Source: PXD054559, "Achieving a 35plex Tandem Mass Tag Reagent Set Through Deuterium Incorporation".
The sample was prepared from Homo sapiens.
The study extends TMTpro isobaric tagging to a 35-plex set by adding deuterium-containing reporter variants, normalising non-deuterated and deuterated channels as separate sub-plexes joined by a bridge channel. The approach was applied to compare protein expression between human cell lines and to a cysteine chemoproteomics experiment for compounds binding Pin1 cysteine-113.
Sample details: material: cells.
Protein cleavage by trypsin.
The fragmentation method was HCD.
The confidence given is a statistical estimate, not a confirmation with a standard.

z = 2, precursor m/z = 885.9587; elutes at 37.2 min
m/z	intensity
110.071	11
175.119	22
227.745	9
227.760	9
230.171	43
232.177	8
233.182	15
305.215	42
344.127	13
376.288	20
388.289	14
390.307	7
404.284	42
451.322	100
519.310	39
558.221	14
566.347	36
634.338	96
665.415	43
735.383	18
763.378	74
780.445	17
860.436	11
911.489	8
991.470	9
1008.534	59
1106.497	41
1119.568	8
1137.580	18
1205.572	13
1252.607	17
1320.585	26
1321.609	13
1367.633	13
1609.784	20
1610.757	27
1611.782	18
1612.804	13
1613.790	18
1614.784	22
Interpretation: (+304.21)-VDDEPMDVDK(+304.21)
Confidence in the match: 99%
Alternative assignments: none found
Modifications: a TMTpro tag on the N-terminus and a TMTpro tag on K10 | Molecular formula: C63[13C]14H125N13[15N]4O27S | Theoretical neutral mass: 1769.9003 Da | Precursor mass error: +1.5 ppm | Bonds covered: 9 of 9 | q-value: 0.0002 | From protein: Protein Red (IK, Q13123) | Protein positions: 389-398 | Species: Homo sapiens | Observed mass: 1769.903 Da
Fragment assignments:
305.215,whole tag
344.127,int PMD
376.288,a1
404.284,b1
451.322,y1
519.310,b2
558.221,int PMDVD
566.347,y2
634.338,b3
665.415,y3
735.383,a4
763.378,b4
780.445,y4
860.436,b5
911.489,y5
991.470,b6
1008.534,y6
1106.497,b7
1119.568,y7-H2O
1137.580,y7
1205.572,b8
1252.607,y8
1320.585,b9
1367.633,y9